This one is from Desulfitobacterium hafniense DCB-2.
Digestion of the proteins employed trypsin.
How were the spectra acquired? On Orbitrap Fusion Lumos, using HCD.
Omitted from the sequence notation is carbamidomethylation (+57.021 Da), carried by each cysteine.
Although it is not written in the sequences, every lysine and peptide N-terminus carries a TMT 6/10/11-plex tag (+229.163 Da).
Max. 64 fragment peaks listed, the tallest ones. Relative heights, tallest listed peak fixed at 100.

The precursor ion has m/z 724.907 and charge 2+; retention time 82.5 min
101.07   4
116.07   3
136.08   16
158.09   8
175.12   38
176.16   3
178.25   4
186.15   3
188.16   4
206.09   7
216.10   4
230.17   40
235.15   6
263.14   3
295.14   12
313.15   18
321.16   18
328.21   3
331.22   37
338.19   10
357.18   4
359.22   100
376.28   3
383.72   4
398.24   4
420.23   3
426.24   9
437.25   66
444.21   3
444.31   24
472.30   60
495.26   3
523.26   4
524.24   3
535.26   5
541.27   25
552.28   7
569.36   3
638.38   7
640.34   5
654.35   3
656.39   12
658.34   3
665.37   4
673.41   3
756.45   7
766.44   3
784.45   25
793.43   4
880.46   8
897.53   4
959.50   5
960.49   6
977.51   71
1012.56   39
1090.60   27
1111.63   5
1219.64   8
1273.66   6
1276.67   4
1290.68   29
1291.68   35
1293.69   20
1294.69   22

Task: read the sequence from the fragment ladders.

Taking the precursor at m/z 724.907 with its charge of 2+, we get a neutral mass of 1447.799 Da.

y ladder as read from the C-terminus, with water plus a proton (19.018) as the base:
y1 175.12: +156.10 = R
y2 338.19: +163.07 = Y
y3 437.25: +99.06 = V
y4 552.28: +115.03 = D
y5 665.37: +113.09 = L/I
y6 793.43: +128.06 = Q
y7 880.46: +87.03 = S
y8 977.51: +97.05 = P
y9 1090.60: +113.09 = L/I
Subtract the last y ion from the whole peptide (MH+): 358.21 = E with the terminal +229.16

b series, read from the N-terminus, starting from a proton (1.007):
b1 359.22: +358.21 = E with the terminal +229.16
b2 472.30: +113.08 = L/I
b3 569.36: +97.06 = P
b4 656.39: +87.03 = S
b5 784.45: +128.06 = Q
b6 897.53: +113.08 = L/I
b7 1012.56: +115.03 = D
b8 1111.63: +99.07 = V
Spacing between the final b ion and MH+ minus water: 319.17 = possibly R + Y (order not shown)

Record: peptide EIPSQIDVYR, matched; mass 1447.787 Da, calculated. The ladders do not distinguish L from I.

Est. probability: 99%
Ion assignments:
immonium Q	101.07
immonium Y	136.08
y1-NH3	158.09
y1	175.12
SQ internal	216.10
whole tag	230.17
VY-CO internal	235.15
VY internal	263.14
PSQ-H2O internal	295.14
PSQ internal	313.15
y2-NH3	321.16
a1	331.22
y2	338.19
QID internal	357.18
b1	359.22
y3-NH3	420.23
IPSQ internal	426.24
y3	437.25
SQID internal	444.21
a2	444.31
b2	472.30
y4-NH3	535.26
PSQID internal	541.27
y4	552.28
b3	569.36
b4-H2O	638.38
PSQIDV internal	640.34
b4	656.39
y5	665.37
a5	756.45
b5-H2O	766.44
b5	784.45
y6	793.43
y7	880.46
b6	897.53
y8-H2O	959.50
y8-NH3	960.49
y8	977.51
b7	1012.56
y9	1090.60
b8	1111.63